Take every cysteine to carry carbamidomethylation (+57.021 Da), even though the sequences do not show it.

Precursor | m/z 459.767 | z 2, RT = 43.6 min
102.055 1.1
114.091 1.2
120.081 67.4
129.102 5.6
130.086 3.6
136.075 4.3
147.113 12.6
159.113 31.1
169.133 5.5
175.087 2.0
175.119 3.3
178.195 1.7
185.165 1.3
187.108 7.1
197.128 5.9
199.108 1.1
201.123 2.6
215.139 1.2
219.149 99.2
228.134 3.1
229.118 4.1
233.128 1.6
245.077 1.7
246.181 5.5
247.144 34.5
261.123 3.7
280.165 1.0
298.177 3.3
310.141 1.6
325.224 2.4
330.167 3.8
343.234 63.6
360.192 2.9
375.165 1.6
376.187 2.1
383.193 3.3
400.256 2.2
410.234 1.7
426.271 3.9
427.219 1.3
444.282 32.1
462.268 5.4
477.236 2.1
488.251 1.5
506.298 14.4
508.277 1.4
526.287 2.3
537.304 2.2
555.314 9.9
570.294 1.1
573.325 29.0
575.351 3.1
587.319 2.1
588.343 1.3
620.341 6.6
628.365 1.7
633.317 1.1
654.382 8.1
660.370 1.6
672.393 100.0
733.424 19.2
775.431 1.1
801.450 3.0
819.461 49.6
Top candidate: VFVETPVK
P(correct): 99%
Alternatives: n/a
Modifications: none | Formula: C44H71N9O12 | Backbone bonds with an ion: 7 of 7 | From protein: Retinoid isomerohydrolase (RPE65, Q16518) | Organism: Homo sapiens | Neutral mass: 917.519 Da | Termini: one end was not made by the enzyme | Stretches of unproven order: none
Marked peaks:
102.055 1.1 "E immonium"
114.091 1.2 "none"
120.081 67.4 "F immonium"
129.102 5.6 "y1-H2O"
130.086 3.6 "y1-NH3"
136.075 4.3 "none"
147.113 12.6 "y1"
159.113 31.1 "none"
169.133 5.5 "internal PV-CO"
175.087 2.0 "none"
175.119 3.3 "none"
178.195 1.7 "none"
185.165 1.3 "none"
187.108 7.1 "none"
197.128 5.9 "internal PV"
199.108 1.1 "internal TP"
201.123 2.6 "internal VE-CO"
215.139 1.2 "none"
219.149 99.2 "a2"
228.134 3.1 "none"
229.118 4.1 "internal VE"
233.128 1.6 "none"
245.077 1.7 "none"
246.181 5.5 "y2"
247.144 34.5 "b2"
261.123 3.7 "none"
280.165 1.0 "internal TPV-H2O"
298.177 3.3 "internal TPV"
310.141 1.6 "none"
325.224 2.4 "y3-H2O"
330.167 3.8 "internal VET"
343.234 63.6 "y3"
360.192 2.9 "none"
375.165 1.6 "none"
376.187 2.1 "internal FVE"
383.193 3.3 "none"
400.256 2.2 "none"
410.234 1.7 "y7(2+)"
426.271 3.9 "y4-H2O"
427.219 1.3 "internal VETP"
444.282 32.1 "y4"
462.268 5.4 "none"
477.236 2.1 "internal FVET"
488.251 1.5 "none"
506.298 14.4 "none"
508.277 1.4 "none"
526.287 2.3 "none"
537.304 2.2 "none"
555.314 9.9 "y5-H2O"
570.294 1.1 "none"
573.325 29.0 "y5"
575.351 3.1 "none"
587.319 2.1 "none"
588.343 1.3 "none"
620.341 6.6 "none"
628.365 1.7 "none"
633.317 1.1 "none"
654.382 8.1 "y6-H2O"
660.370 1.6 "none"
672.393 100.0 "y6"
733.424 19.2 "none"
775.431 1.1 "none"
801.450 3.0 "y7-H2O"
819.461 49.6 "y7"

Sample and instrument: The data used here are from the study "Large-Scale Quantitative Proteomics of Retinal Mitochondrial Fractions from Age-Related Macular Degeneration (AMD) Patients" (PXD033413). Sample origin: Homo sapiens. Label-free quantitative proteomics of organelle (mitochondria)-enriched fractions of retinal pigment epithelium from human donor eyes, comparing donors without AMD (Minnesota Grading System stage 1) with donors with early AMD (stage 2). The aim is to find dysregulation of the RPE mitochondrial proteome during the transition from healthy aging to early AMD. Sample details: material: retinal pigment epithelium, organelle-enriched fraction; clinical group: early AMD (Minnesota Grading System stage 2). Digestion was done with trypsin. MS instrument: Orbitrap Fusion Lumos.